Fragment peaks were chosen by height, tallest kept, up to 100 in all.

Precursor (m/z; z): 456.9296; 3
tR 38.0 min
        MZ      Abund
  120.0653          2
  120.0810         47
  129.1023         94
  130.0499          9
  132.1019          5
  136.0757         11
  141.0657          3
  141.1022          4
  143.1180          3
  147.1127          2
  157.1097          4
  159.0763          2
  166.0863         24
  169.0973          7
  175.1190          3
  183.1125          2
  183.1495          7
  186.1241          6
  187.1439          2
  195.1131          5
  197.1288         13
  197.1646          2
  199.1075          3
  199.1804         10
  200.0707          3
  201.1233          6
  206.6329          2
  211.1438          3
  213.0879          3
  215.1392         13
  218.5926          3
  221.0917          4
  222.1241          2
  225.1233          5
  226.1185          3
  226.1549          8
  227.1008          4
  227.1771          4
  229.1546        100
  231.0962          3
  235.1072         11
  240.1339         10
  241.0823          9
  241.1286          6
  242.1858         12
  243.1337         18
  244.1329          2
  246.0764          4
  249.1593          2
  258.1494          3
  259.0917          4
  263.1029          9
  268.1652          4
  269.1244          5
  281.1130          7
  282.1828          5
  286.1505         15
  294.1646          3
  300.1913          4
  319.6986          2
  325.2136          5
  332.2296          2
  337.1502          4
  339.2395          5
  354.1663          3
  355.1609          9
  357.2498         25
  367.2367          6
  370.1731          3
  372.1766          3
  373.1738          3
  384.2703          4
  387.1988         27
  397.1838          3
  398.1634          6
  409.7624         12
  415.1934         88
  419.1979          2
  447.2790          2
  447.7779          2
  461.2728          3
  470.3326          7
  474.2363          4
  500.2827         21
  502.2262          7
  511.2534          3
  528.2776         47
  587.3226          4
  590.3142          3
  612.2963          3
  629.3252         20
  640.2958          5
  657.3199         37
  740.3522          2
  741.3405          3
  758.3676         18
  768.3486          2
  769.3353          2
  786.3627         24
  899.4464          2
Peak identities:
| m/z | ion |
|---|---|
| 132.1019 | y1 +L |
| 229.1546 | y2 +P |
| 357.2498 | y3 +K |
| 470.3326 | y4 +I |
| 286.1505 | b2 +RE |
| 415.1934 | b3 +E |
| 528.2776 | b4 +L |
| 657.3199 | b5 +E |
| 786.3627 | b6 +E |
| 899.4464 | b7 +L |
| 211.1438 | y2-H2O |
| 339.2395 | y3-H2O |
| 269.1244 | b2-NH3 |
| 397.1838 | b3-H2O |
| 398.1634 | b3-NH3 |
| 511.2534 | b4-NH3 |
| 640.2958 | b5-NH3 |
| 768.3486 | b6-H2O |
| 769.3353 | b6-NH3 |
| 387.1988 | a3 |
| 500.2827 | a4 |
| 629.3252 | a5 |
| 758.3676 | a6 |
| 199.1804 | LI-CO internal |
| 215.1392 | EL-CO internal |
| 225.1233 | EL-H2O internal |
| 226.1549 | KP internal |
| 227.1771 | LI internal |
| 231.0962 | EE-CO internal |
| 241.0823 | EE-H2O internal |
| 242.1858 | IK internal |
| 243.1337 | EL internal |
| 259.0917 | EE internal |
| 354.1663 | EEL-H2O internal |
| 372.1766 | EEL internal |
Possible peptides:
1. REELEELIKPL | secure, 99%
Molecular formula: C61H105N15O20
Calculated mass: 1367.7660 Da
Error: +0.7 ppm
Share of listed intensity explained: 56%
Measured neutral mass: 1367.767 Da
Cleavage: one end was not made by the enzyme
Order not shown by the fragments: R1-E2

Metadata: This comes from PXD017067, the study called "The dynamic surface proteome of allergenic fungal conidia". Recorded for this sample: organism: Alternaria alternata; material: resting conidia. Digestion of the proteins employed trypsin. Tandem mass spectra were obtained on Q Exactive.